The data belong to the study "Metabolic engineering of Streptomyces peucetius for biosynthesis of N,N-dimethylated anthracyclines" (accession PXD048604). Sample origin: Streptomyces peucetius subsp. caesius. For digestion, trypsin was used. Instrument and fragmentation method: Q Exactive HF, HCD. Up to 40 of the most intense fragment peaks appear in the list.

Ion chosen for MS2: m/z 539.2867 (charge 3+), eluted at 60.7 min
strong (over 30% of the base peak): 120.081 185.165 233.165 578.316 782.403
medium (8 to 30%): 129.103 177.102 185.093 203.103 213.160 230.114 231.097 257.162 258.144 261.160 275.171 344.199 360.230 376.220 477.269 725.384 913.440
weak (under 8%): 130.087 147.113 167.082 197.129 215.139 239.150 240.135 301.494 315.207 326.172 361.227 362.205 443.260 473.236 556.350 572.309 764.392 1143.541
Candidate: VIFLTEMGFTTTQK (prob. 99%)
Formula: C74H118N16O22S
Monoisotopic mass: 1614.8327 Da
Explained intensity: 86%
Backbone bonds with an ion: 11 of 13
Stretches of unproven order: V1-I2, T5-E6
Fragment assignments:
y1	147.113
y2	275.171
y3	376.220
y4	477.269
y5	578.316
y6	725.384
y7	782.403
y8	913.440
y10	1143.541
b2	213.160
b3	360.230
y1-18	129.103
y1-17	130.087
y2-18	257.162
y2-17	258.144
y7-18	764.392
b5-18	556.350
a2	185.165
internal TT-18	185.093
internal LT-18	197.129
internal TT	203.103
internal LT	215.139
internal TQ	230.114
internal TE	231.097
internal IF-28	233.165
internal IF	261.160
imm. F	120.081